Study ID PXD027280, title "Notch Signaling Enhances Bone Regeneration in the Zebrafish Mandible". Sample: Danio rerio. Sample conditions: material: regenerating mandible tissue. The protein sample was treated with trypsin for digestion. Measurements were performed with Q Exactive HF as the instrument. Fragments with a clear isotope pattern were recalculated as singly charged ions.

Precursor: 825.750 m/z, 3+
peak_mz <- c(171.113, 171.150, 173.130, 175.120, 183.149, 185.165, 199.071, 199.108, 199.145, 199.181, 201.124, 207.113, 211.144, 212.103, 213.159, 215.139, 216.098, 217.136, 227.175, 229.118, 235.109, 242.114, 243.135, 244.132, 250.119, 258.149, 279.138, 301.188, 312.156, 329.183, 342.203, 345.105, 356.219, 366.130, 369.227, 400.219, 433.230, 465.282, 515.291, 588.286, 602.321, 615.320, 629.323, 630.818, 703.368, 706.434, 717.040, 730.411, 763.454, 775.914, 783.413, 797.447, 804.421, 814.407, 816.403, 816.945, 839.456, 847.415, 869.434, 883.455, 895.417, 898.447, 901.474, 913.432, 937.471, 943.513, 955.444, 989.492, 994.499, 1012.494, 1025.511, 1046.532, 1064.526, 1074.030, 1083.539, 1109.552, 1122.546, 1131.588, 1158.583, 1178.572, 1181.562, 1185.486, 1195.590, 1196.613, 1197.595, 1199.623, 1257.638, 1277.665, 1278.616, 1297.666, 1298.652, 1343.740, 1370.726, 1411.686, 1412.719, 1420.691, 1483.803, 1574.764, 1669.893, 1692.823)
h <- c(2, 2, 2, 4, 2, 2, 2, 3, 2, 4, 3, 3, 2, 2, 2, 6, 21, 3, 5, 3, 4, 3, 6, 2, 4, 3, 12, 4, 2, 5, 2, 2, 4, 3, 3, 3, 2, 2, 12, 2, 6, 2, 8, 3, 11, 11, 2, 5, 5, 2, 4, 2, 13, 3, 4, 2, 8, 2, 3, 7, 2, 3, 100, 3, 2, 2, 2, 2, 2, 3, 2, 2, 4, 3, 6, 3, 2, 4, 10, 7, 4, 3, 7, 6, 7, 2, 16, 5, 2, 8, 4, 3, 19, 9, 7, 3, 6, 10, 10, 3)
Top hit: TNIAVFHPNFGVNYPTTSPVSGR
Match confidence: firm, 99%
Also possible: none found
Modified residues: none
Formula: C112H167N31O33
Calculated monoisotopic mass: 2474.2343 Da
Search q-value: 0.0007
Protein's organism: Danio rerio
Measured neutral mass: 2474.228 Da
Residues whose order the peaks leave open: T1-N2, V5-H7, P8-N9, F10-G11, P19-S21
Annotation: 171.113: internal AV, 175.120: y1+, 199.071: b2-NH3+, 199.108: internal PT, 212.103: internal PN, 216.098: b2+, 258.149: y5++, 301.188: a3+, 312.156: b3-NH3+, 329.183: b3+, 400.219: b4+, 515.291: y5+, 602.321: y6+, 629.323: b6-NH3+, 630.818: y12-NH3++, 703.368: y7+, 783.413: b7+, 804.421: y8+, 883.455: y9-H2O+, 901.474: y9+, 937.471: b17++, 994.499: b9+, 1046.532: y10-H2O+, 1064.526: y10+, 1074.030: y20++, 1122.546: b21++, 1178.572: y11+, 1181.562: b11-NH3+, 1277.665: y12+, 1297.666: b12+, 1411.686: b13+, 1574.764: b14+, 1692.823: y16+